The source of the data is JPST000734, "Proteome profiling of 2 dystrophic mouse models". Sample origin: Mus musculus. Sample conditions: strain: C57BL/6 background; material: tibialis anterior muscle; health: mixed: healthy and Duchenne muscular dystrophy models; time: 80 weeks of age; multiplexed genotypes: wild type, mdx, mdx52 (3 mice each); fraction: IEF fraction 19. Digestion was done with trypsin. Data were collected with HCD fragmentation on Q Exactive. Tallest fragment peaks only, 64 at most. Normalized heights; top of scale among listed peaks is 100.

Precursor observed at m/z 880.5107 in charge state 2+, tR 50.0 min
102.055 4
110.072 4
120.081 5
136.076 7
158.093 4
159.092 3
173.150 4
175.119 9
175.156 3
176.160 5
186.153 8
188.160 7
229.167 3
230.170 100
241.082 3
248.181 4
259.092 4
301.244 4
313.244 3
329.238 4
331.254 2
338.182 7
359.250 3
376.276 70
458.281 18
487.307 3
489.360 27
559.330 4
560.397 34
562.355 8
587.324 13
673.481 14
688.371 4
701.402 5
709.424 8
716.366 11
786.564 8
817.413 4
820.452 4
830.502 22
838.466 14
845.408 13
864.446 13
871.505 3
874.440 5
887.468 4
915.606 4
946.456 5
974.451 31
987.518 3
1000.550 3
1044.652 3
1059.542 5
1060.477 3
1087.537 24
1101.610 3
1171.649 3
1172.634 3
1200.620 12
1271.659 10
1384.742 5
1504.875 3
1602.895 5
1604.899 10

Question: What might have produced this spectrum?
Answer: [TMT6plex]-K[Succinyl]EEEELIALK[TMT6plex]
Probability: 0.90

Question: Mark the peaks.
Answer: imm E = 102.055; intact tag = 230.170; int EE-H2O = 241.082; int EE = 259.092; y1-NH3 = 359.250; y1 = 376.276; b1 = 458.281; y2 = 489.360; a2 = 559.330; y3 = 560.397; b2 = 587.324; y4 = 673.481; a3 = 688.371; b3 = 716.366; y5 = 786.564; a4 = 817.413; b4 = 845.408; precursor-H2O^2+ = 871.505; y6 = 915.606; a5 = 946.456; b5 = 974.451; y7 = 1044.652; a6 = 1059.542; b6 = 1087.537; b7 = 1200.620; b8 = 1271.659; b9 = 1384.742

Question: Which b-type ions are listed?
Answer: b1, b2, b3, b4, b5, b6, b7, b8 and b9.

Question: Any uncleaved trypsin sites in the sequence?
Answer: The peptide contains none.

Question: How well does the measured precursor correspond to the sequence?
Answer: The theoretical value, m/z 880.5083, yields a relative error of +2.7 ppm.

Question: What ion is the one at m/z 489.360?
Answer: What appears at m/z 489.360 is y2, namely the last 2 residues (LK), charge 1+.